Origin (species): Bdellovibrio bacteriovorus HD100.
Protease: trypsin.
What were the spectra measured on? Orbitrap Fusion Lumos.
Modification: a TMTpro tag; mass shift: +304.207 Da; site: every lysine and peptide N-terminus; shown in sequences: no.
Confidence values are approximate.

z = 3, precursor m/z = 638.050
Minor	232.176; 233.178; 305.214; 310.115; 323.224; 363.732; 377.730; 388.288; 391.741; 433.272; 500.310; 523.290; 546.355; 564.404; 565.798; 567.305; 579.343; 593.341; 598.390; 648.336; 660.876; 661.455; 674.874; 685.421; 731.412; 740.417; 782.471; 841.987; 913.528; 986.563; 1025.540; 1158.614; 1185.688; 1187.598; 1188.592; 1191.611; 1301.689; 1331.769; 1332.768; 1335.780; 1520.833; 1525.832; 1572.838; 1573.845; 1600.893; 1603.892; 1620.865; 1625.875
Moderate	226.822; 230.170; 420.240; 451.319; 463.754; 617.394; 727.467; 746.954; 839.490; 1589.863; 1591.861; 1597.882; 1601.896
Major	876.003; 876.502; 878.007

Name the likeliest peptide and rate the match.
{"DFKGEYLK": "99%"}

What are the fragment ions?
451.319 [y1]; 564.404 [y2]; 727.467 [y3]; 913.528 [y5]; 746.954 [y7^2+]; 420.240 [b1]; 567.305 [b2]; 500.310 [b3^2+]; 1185.688 [b5]; 593.341 [b5^2+]; 674.874 [b6^2+]; 731.412 [b7^2+]; 839.490 [y4-NH3]; 305.214 [whole tag]
Probably co-isolated: QLAHGDFGPSFK, charge 3, m/z 638.03; its peaks: 546.355 [b2]; 598.390 [y2]; 617.394 [b3]; 685.421 [y3]; 782.471 [y4]; 986.563 [y6]; 1158.614 [y8]